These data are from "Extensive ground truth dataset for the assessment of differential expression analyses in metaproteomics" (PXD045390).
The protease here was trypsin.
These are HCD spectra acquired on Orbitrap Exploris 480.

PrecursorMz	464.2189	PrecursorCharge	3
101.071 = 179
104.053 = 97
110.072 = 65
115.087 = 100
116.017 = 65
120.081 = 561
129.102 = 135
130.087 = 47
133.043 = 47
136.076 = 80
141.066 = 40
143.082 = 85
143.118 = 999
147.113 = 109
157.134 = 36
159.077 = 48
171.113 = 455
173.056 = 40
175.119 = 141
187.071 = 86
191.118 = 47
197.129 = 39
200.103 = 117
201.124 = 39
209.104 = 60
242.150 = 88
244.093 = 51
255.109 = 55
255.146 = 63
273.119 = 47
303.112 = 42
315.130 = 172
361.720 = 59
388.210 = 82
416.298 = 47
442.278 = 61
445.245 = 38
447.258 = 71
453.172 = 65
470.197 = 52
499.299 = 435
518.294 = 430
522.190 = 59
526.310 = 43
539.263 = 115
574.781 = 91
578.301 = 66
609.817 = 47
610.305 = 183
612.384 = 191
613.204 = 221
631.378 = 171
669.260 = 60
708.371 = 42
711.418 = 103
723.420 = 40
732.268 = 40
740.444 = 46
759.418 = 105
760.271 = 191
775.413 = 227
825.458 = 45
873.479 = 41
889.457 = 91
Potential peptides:
  AHDEC(cam)FIANSVK | 0.99
Modified residues: carbamidomethylation on C5 | Formula: C59H91N17O20S | Cleavages seen: 7 of 11 | Neutral mass: 1389.635 Da
Peak identities: 110.072 Imm-H, 120.081 Imm-F, 129.102 y1-H2O, 130.087 y1-NH3, 133.043 Imm-C(cam), 147.113 y1, 209.104 b2, 255.109 int. ANS-H2O, 273.119 int. ANS, 447.258 y4, 453.172 b4, 518.294 y5, 613.204 b5, 631.378 y6, 760.271 b6
Looks chimeric with: ADQLGGPIR [z=2] - 175.119 y1, 187.071 b2, 315.130 b3, 442.278 y4, 499.299 y5, 612.384 y6, 740.444 y7